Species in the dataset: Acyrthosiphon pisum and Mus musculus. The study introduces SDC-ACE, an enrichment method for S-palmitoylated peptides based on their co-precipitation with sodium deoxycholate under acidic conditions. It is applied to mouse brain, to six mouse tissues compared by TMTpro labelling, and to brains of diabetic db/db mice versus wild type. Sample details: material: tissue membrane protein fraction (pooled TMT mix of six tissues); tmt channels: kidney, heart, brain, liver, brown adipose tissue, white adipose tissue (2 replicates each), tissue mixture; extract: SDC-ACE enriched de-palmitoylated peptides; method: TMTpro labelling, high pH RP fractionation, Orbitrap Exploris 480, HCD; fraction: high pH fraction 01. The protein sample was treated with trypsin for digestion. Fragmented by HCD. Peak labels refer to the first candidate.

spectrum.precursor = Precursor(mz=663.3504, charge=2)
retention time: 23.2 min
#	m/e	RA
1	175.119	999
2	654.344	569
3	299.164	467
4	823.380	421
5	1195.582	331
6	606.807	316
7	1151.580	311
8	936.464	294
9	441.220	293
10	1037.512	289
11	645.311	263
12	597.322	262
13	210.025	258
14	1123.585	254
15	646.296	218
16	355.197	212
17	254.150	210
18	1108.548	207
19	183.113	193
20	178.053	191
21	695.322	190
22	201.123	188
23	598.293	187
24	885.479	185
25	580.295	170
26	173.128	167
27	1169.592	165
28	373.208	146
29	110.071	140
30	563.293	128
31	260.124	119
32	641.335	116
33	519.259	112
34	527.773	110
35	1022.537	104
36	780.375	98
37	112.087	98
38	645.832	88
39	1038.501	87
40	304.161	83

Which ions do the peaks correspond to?
y_1 +R = 175.119 | y_2 +E = 304.161 | y_3 +H = 441.220 | y_4 +R = 597.322 | y_8++ = 527.773 | y_9++ +A = 563.293 | y_10++ +S = 606.807 | b_2 +IS = 201.123 | b_4 +AT = 373.208 | b_8 = 885.479 | b_9 +H = 1022.537 | b_10 +E = 1151.580 | y_4-NH3 = 580.295 | y_5-NH3 = 695.322 | y_6-NH3 = 823.380 | y_7-NH3 = 936.464 | y_8-NH3 = 1037.512 | y_8-NH3++ = 519.259 | y_9-NH3 = 1108.548 | y_10-NH3 = 1195.582 | y_10-NH3++ = 598.293 | b_2-H2O = 183.113 | b_3-H2O = 254.150 | b_4-H2O = 355.197 | a_2 = 173.128 | a_10 = 1123.585 | parent-H2O++ = 654.344 | int. SAT = 260.124 | Imm-H = 110.071 | Imm-R-NH3 = 112.087

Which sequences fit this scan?
ISATLQDRHER (confidence 0.99)